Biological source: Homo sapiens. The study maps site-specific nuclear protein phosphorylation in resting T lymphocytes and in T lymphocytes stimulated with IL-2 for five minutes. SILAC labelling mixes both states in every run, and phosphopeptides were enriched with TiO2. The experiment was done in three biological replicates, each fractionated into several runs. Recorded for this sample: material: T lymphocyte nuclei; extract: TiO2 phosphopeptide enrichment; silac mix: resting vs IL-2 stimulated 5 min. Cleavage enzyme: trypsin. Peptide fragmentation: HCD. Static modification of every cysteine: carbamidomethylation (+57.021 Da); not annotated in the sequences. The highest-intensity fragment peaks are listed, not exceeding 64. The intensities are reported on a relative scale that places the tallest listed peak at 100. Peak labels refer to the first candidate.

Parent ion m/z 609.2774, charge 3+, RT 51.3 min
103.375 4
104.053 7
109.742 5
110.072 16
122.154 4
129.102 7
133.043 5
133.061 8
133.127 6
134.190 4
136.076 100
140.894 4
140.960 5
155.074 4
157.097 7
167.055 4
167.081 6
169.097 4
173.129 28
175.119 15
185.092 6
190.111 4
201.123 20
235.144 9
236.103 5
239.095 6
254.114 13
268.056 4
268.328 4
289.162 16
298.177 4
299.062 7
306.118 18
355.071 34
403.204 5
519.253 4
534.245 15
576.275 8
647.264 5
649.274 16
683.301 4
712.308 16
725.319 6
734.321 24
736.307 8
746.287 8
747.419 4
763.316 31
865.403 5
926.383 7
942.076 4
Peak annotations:
* 175.119 = y1
* 289.162 = y2
* 403.204 = y3
* 534.245 = y4
* 649.274 = y5
* 763.316 = y6
* 926.383 = y7
* 201.123 = b2
* 298.177 = b3
* 746.287 = y6-NH3
* 712.308 = y12-H2O++
* 173.129 = a2
* 157.097 = internal SP-CO
* 167.081 = internal SP-H2O
* 185.092 = internal SP
* 104.053 = imm M
* 136.076 = imm Y
ID: ISPSSLSNNYNN(deam)MNNR
Conf.: 0.98
Chemical formula: C73H116N24O29S; Calculated mass: 1824.8061 Da; Error: +2.3 ppm; Organism: Homo sapiens; Order not shown by the fragments: I1-S2, S4-N9